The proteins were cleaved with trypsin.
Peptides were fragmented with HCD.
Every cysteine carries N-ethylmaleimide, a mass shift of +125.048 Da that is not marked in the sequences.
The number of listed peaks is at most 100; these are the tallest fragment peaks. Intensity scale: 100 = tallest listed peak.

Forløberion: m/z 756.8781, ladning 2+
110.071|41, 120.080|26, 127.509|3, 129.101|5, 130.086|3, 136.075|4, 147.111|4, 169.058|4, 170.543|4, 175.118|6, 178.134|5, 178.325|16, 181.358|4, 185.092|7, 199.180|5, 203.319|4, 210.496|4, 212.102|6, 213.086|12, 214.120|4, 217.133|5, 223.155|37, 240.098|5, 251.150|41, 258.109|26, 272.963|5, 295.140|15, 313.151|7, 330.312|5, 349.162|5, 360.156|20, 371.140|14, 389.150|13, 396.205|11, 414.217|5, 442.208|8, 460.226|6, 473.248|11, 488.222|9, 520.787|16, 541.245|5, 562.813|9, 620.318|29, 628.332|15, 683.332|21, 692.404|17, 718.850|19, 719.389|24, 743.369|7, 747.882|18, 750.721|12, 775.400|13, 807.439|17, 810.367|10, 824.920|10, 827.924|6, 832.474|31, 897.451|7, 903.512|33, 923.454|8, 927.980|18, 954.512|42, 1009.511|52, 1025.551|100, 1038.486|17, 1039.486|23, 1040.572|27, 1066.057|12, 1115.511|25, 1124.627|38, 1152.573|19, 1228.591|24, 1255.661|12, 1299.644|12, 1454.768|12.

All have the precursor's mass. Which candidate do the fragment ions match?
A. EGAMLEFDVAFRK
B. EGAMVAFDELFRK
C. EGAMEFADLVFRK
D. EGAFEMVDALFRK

B, that is, EGAMVAFDELFRK.

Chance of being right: 0.99
Assignments: {"y1": 147.111, "y5": 692.404, "y6": 807.439, "y7": 954.512, "y8": 1025.551, "y9": 1124.627, "y9++": 562.813, "y10": 1255.661, "y10++": 628.332, "b3": 258.109, "b4": 389.150, "b5": 488.222, "y1-NH3": 130.086, "b2-H2O": 169.058, "b3-H2O": 240.098, "b4-H2O": 371.140, "b6-H2O": 541.245, "a5": 460.226, "prec-H2O++": 747.882, "immonium F": 120.080}
Probably co-isolated: HLYSLEAGDEIHALVFSPNR (3+, m/z 756.72): b2 251.150, b3 414.217, y4 473.248, y5 620.318, y6 719.389, y7 832.474, y8 903.512, y9 1040.572, b10 1115.511, b11 1228.591